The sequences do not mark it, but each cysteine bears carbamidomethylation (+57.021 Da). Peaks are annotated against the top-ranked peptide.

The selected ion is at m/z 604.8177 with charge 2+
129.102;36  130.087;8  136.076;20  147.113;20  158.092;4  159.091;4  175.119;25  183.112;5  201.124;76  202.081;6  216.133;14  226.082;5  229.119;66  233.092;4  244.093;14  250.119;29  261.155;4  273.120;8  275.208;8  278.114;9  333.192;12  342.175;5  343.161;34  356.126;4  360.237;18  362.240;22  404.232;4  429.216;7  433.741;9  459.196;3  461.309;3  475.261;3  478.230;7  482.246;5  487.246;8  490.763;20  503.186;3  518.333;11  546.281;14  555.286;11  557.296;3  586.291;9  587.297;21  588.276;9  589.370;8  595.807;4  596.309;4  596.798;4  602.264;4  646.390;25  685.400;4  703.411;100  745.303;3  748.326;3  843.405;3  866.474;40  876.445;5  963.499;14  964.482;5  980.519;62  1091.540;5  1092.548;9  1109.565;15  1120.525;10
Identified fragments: 703.411 [y8], 201.124 [a2], 229.119 [b2], 980.519 [y10], 866.474 [y9], 129.102 [y1-H2O], 343.161 [b3], 250.119 [int. NY-CO], 646.390 [y7], 362.240 [y3], 147.113 [y1], 136.076 [Imm-Y], 490.763 [y10++], 1109.565 [y11], 963.499 [y10-NH3], 546.281 [y11-H2O++], 216.133 [int. SK], 244.093 [int. EN], 518.333 [y5], 555.286 [y11++], 433.741 [y9++], 278.114 [int. NY], 130.087 [y1-NH3], 275.208 [y2], 589.370 [y6], 482.246 [y10-NH3++], 226.082 [int. EN-H2O], 685.400 [y8-H2O], 596.309 [p-NH3++], 595.807 [p-H2O++], 602.264 [b6-H2O], 461.309 [y4], 748.326 [b8]
Peptide: VENYGGAGVSKK
Confidence in the match: very high, 99%
Next best: none in contention
Mods: none; Chemical formula: C52H85N15O18; Monoisotopic mass: 1207.6197 Da; Error: +0.9 ppm; Bonds covered: 11 of 11; Protein: Arylphorin subunit alpha (A0A8R2C8Y4); Protein's organism: Bombyx mori; Observed mass: 1207.621 Da; Order not fixed by the main ion series: none

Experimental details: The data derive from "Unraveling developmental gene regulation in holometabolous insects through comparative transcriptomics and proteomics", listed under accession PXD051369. Sampled organism(s): Bombyx mori. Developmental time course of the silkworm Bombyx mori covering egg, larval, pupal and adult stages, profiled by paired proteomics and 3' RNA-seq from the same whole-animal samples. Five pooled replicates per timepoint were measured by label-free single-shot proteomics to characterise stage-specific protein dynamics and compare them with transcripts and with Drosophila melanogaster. The sample: material: whole animal; time: pupa, day 3 post-pupation; stage: pupa. Proteolysis: trypsin. Spectra were acquired by HCD fragmentation; the instrument was Orbitrap Exploris 480.